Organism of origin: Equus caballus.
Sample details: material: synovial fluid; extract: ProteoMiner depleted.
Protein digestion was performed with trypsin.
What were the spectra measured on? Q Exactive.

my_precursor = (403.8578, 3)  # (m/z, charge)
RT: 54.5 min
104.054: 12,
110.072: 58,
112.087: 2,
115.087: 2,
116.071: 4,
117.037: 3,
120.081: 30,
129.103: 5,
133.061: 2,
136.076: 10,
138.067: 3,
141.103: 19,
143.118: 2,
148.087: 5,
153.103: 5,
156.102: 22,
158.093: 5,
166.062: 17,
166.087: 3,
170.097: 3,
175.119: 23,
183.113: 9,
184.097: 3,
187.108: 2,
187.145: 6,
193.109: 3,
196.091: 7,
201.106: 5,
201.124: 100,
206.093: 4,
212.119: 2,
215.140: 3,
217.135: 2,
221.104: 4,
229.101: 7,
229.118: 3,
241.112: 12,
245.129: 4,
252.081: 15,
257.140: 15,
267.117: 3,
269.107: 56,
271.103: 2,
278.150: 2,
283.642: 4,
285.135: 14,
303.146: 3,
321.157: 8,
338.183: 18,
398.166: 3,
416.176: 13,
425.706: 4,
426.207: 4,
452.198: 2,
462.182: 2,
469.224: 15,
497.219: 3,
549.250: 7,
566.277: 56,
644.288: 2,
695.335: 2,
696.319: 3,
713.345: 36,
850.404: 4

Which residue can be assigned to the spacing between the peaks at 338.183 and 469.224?
A gap of 131.041 fits methionine (M), residue mass 131.040.

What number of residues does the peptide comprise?
A total of 9 residues.

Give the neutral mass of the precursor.
1208.552 Da, the result of (m/z minus 1.00728) times 3.

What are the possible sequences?
N[Deamidated]IMHFPMYR, near certain, 98%

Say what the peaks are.
y1 at 175.119, y2 at 338.183, y3 at 469.224, y4 at 566.277, y4++ at 283.642, y5 at 713.345, y6 at 850.404, y6++ at 425.706, b2 at 229.118, b4 at 497.219, b5 at 644.288, y1-NH3 at 158.093, y2-NH3 at 321.157, y3-NH3 at 452.198, y4-NH3 at 549.250, y5-NH3 at 696.319, a2 at 201.124, internal PM-CO at 201.106, internal FP-CO at 217.135, internal PM at 229.101, internal MH-CO at 241.112, internal FP at 245.129, internal HF-CO at 257.140, internal MH at 269.107, internal HF at 285.135, internal MHF at 416.176, imm M at 104.054, imm H at 110.072, imm R-NH3 at 112.087, imm F at 120.081, imm Y at 136.076, y6++ 13C at 426.207